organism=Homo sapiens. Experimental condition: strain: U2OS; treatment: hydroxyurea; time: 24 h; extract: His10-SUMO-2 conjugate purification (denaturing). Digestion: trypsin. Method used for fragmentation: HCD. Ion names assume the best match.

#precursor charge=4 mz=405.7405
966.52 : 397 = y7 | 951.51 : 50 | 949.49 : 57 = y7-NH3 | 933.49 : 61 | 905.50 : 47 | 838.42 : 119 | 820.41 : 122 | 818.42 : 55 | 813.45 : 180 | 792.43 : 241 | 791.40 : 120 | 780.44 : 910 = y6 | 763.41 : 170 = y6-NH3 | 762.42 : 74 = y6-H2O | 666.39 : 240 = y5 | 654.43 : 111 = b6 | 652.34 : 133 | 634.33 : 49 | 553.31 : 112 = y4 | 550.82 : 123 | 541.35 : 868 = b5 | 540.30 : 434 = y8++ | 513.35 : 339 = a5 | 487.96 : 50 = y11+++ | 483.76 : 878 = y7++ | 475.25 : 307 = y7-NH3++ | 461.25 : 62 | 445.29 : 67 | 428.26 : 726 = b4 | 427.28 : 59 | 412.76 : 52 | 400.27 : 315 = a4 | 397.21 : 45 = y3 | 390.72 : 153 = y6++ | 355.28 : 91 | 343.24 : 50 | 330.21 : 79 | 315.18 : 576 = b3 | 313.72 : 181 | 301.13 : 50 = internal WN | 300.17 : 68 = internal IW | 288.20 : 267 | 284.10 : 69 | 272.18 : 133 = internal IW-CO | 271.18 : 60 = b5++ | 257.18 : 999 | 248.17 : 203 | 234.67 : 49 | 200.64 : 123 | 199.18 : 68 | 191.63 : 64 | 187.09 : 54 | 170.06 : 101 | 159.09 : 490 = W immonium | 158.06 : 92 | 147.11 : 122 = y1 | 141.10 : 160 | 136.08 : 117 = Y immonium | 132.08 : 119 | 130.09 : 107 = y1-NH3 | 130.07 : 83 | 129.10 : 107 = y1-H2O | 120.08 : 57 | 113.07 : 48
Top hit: GTRIIIWNLRSYK
Confidence in the match: 0.99
Molecular formula: C75H122N22O18; Calculated monoisotopic mass: 1618.9307 Da; Precursor mass error: +1.3 ppm; Matched intensity: 64%; Source protein: MORC family CW-type zinc finger protein 3 (MORC3, Q14149); Protein's organism: Homo sapiens; Measured neutral mass: 1618.933 Da; Stretches of unproven order: G1-T2, S11-Y12